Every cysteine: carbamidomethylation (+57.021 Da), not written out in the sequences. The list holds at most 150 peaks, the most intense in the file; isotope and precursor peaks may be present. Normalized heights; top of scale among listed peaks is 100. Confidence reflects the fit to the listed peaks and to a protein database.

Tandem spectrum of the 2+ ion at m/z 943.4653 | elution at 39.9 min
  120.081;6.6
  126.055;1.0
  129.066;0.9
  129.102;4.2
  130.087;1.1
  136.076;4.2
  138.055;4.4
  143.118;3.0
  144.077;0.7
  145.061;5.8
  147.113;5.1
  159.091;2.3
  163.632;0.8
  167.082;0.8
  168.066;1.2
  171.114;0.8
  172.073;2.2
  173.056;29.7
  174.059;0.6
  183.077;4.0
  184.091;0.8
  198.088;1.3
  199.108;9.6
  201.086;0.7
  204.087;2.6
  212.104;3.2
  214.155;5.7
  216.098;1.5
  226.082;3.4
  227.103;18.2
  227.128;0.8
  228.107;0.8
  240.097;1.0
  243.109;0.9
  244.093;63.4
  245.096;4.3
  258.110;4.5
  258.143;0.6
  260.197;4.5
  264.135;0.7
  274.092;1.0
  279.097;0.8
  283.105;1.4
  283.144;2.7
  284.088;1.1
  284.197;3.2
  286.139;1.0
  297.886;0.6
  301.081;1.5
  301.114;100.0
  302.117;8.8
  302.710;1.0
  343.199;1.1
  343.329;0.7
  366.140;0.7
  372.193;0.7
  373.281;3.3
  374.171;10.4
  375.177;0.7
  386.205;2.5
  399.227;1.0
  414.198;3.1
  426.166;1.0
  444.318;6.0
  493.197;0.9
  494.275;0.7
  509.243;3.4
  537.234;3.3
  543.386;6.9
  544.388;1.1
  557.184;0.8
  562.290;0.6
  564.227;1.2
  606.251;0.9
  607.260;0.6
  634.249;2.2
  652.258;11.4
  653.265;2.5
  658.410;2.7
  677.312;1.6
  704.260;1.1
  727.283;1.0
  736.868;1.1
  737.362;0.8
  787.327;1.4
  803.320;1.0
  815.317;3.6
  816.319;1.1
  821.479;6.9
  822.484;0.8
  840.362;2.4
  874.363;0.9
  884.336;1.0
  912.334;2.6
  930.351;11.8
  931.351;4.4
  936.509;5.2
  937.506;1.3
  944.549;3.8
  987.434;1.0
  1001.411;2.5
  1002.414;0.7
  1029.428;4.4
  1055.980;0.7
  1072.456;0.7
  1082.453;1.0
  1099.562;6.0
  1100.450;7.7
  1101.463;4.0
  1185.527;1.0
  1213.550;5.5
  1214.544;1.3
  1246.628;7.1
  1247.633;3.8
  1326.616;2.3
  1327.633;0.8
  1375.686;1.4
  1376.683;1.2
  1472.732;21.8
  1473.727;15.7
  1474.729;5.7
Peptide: [+43.0058]-EAGIPEFYDYDVALIK (confidence 0.90)
Modified residues: carbamylation on the N-terminus
Calculated monoisotopic mass: 1884.9145 Da
Mass error: +0.8 ppm
Share of listed intensity explained: 76%
Cleavages seen: 15 of 15
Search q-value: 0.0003
Source protein: Complement factor B (CFB, P00751)
Position in protein: 566-581
Precursor neutral mass: 1884.916 Da
Order taken from the database: none
Fragment assignments:
mz,ion
120.081,imm. F
129.066,int AG
129.102,y1-H2O
130.087,y1-NH3
136.076,imm. Y
143.118,int GI-CO
145.061,a1
147.113,y1
171.114,int GI
173.056,b1
174.059,b1 iso1
199.108,int PE-CO
216.098,a2
226.082,b2-H2O
227.103,int PE
228.107,int PE iso1
244.093,b2
245.096,b2 iso1
260.197,y2
279.097,int YD
283.105,b3-H2O
284.197,int VAL
286.139,int DVA
301.114,b3
302.117,b3 iso1
373.281,y3
374.171,int PEF
375.177,int PEF iso1
386.205,a4
414.198,b4
426.166,int FYD
444.318,y4
493.197,int DYDV
537.234,int PEFY
543.386,y5
544.388,y5 iso1
557.184,int YDYD
652.258,int PEFYD
653.265,int PEFYD iso1
658.410,y6
736.868,y12^2
821.479,y7
822.484,y7 iso1
936.509,y8
937.506,y8 iso1
1099.562,y9
1246.628,y10
1247.633,y10 iso1
1375.686,y11
1376.683,y11 iso1
1472.732,y12
1473.727,y12 iso1
1474.729,y12 iso2

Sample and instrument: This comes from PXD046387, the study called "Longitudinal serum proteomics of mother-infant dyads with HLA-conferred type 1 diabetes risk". The sample under study is from Homo sapiens. Recorded for this sample: material: serum; clinical group: HLA-conferred type 1 diabetes risk. The protein sample was treated with trypsin for digestion. The peptide ions were fragmented by HCD; the mass spectrometer was Q Exactive HF.